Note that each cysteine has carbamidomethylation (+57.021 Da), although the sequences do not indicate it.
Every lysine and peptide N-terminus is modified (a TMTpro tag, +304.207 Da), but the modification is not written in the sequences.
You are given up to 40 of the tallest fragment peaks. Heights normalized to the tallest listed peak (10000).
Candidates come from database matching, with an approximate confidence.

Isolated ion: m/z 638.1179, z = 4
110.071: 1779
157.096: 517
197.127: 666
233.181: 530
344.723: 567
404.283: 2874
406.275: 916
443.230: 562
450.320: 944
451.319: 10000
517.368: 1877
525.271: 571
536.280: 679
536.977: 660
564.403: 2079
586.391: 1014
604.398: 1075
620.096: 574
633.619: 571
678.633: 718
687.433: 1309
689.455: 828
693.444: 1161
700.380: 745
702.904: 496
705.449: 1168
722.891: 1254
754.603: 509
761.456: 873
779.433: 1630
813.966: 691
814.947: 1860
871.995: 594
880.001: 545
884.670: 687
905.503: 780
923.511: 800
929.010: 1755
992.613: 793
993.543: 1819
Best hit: VISTMSVGIDHLALDEIK, near certain
PTMs: only the fixed ones; Elemental formula: C101[13C]14H195N23[15N]4O34S; Explained intensity: 73%; Backbone bonds with an ion: 11 of 17; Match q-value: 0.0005; Protein match: Glyoxylate reductase/hydroxypyruvate reductase (GRHPR, Q9UBQ7); Location: 77-94
Identified fragments:
immonium H 110.071
internal-VG 157.096
b1 404.283
y1 451.319
b2 517.368
y2 564.403
b3-H2O 586.391
b3 604.398
precursor-H2O^4+ 633.619
b4-H2O 687.433
y3 693.444
b4 705.449
b11^2+ 722.891
b12^2+ 779.433
y12^2+ 813.966
b13^2+ 814.947
b6-H2O 905.503
b6 923.511
b15^2+ 929.010
b16^2+ 993.543

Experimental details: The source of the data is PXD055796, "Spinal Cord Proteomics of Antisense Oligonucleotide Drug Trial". Taxonomy: Homo sapiens. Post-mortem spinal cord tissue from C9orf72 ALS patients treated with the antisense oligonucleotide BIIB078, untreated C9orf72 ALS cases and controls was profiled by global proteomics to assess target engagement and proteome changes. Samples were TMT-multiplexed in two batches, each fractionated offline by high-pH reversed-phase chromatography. Conditions of this sample: run type: fraction series; material: spinal cord tissue; extract: high-pH reversed-phase peptide fraction; fraction: 06. Digestion enzyme: trypsin. Instrument = Orbitrap Astral; fragmentation = HCD.